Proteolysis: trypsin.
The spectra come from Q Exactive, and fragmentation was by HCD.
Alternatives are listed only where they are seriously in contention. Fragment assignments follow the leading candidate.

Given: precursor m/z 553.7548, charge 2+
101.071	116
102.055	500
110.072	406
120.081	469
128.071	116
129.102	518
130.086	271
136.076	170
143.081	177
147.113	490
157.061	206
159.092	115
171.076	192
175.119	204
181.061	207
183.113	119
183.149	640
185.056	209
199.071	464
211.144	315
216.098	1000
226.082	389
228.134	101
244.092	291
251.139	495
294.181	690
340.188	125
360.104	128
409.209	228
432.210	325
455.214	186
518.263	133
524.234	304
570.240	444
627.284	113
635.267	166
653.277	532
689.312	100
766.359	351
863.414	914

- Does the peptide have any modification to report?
  None.

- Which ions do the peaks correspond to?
  y1 +K (147.113), y2 +F (294.181), y3 +D (409.209), y4 +D (524.234), y5 +E (653.277), y6 +I (766.359), y7 +P (863.414), y7^2+ (432.210), b2 +NE (244.092), y1-H2O (129.102), y1-NH3 (130.086), y5-H2O (635.267), b2-H2O (226.082), a2 (216.098), int PI-CO (183.149), int PI (211.144), int EPI (340.188), int EDD (360.104), int PIED (455.214), int PIEDD (570.240), immonium E (102.055), immonium F (120.081)

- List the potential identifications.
  NEPIEDDFK, very strong, 99%

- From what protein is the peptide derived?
  Probable dimethyladenosine transferase (CG11837, Q9VAQ5), residues 256 to 264.

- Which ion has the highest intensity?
  The peak at m/z 216.098 comes from a2, that is, the first 2 residues (NE), charge 1+, minus CO.